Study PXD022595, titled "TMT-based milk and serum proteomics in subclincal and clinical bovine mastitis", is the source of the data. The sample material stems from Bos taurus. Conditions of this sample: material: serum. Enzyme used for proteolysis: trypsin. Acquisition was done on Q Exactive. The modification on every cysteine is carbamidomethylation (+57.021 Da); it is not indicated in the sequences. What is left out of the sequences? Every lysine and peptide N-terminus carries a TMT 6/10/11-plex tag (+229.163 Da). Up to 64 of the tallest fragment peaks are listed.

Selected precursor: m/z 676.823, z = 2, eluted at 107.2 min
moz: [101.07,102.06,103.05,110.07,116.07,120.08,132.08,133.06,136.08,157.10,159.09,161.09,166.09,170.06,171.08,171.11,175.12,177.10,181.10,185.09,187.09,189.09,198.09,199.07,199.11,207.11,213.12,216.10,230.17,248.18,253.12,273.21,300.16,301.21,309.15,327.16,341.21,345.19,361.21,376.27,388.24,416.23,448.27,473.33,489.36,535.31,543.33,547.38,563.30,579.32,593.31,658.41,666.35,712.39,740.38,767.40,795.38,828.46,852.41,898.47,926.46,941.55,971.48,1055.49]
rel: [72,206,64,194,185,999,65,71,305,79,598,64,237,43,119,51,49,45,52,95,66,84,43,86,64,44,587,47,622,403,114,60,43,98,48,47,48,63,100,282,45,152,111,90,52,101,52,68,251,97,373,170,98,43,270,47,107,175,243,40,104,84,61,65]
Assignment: AFMSEGFTSF 90%
PTMs: only the fixed ones
Molecular formula: C60[13C]4H90N11[15N]O18S
Explained intensity: 32%
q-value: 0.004
Neutral mass: 1351.631 Da
Termini: one end was not made by the enzyme
Matched peaks: 166.09: y(1), 253.12: y(2), 301.21: b(1), 448.27: b(2), 579.32: b(3), 666.35: b(4), 795.38: b(5), 852.41: b(6), 273.21: a(1), 102.06: imm E, 120.08: imm F, 230.17: cleaved tag